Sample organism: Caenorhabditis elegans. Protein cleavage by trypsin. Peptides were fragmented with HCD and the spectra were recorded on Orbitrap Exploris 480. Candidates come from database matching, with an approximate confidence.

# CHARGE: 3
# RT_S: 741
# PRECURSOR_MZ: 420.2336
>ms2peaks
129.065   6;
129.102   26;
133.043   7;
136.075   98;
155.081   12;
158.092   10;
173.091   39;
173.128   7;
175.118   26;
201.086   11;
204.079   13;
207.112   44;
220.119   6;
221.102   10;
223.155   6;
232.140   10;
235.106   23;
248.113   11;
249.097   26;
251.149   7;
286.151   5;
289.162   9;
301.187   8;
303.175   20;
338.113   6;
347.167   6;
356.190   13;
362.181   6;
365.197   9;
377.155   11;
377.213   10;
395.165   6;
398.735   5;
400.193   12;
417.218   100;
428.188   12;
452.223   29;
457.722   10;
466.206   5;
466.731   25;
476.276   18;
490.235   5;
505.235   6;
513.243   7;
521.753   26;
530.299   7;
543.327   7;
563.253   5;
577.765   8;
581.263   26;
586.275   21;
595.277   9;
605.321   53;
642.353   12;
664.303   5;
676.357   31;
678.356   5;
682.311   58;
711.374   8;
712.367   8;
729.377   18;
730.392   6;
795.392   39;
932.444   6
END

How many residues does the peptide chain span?
It contains 12 residues.

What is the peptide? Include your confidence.
#1 KIQASNSLNAGR (prob. 99%)

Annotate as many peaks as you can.
y(1)-NH3 at 158.092, y(1) at 175.118, y(2) at 232.140, y(3)-NH3 at 286.151, y(3) at 303.175, b(7)-H2O^2+ at 356.190, b(7)^2+ at 365.197, y(4)-NH3 at 400.193, y(4) at 417.218, y(5) at 530.299, b(6) at 642.353, b(7)-H2O at 711.374, b(7)-NH3 at 712.367, b(7) at 729.377

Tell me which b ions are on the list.
b6 and b7.

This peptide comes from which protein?
V-type proton ATPase subunit E (vha-8, Q95X44), residues 69 to 80.

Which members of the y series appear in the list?
y1, y2, y3, y4 and y5.